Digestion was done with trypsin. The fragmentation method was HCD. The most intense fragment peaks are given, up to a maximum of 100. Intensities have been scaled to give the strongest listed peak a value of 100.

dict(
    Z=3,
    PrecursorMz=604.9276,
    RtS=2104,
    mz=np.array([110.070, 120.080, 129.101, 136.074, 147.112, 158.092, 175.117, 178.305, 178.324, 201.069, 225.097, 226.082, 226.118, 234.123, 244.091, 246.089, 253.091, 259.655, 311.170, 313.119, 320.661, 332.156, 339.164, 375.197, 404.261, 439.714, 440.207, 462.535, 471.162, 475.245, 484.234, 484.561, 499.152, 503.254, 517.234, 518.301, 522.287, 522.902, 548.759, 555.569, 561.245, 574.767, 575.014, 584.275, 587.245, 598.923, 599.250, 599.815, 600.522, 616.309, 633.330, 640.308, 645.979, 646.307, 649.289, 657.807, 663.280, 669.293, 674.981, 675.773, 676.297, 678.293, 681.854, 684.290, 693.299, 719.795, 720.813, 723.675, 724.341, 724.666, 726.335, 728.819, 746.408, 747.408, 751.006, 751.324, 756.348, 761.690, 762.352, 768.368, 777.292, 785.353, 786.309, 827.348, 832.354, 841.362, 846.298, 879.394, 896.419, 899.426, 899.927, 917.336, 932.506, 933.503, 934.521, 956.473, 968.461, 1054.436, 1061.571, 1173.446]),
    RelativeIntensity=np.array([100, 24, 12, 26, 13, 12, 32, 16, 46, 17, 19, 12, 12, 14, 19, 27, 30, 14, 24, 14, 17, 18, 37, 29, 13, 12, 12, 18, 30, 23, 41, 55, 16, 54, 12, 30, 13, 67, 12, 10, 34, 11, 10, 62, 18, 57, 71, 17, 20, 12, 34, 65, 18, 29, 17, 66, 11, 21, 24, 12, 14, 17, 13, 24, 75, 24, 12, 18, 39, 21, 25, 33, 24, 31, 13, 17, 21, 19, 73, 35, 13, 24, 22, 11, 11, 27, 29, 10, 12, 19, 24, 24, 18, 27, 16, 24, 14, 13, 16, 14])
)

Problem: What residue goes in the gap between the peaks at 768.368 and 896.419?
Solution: Gap 128.051: glutamine (Q), residue mass 128.059.

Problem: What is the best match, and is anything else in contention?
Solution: MDDHFAEAQQHQAER (confidence 0.99)

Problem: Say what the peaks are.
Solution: y1+ 175.117, y3+ 375.197, y4+ 503.254, y5+ 640.308, y5++ 320.661, y6+ 768.368, y7+ 896.419, y8++ 484.234, y9++ 548.759, y10++ 584.275, y11++ 657.807, y12++ 726.335, y12+++ 484.561, y13+++ 522.902, y14++ 841.362, y14+++ 561.245, b4+ 499.152, b7+ 846.298, b8+ 917.336, b10+ 1173.446, b12++ 719.795, y1-NH3+ 158.092, y7-NH3+ 879.394, y7-H2O++ 439.714, y7-NH3++ 440.207, y11-NH3++ 649.289, y14-H2O++ 832.354, a4+ 471.162, prec-H2O+++ 598.923, prec-NH3+++ 599.250, immonium H 110.070, immonium F 120.080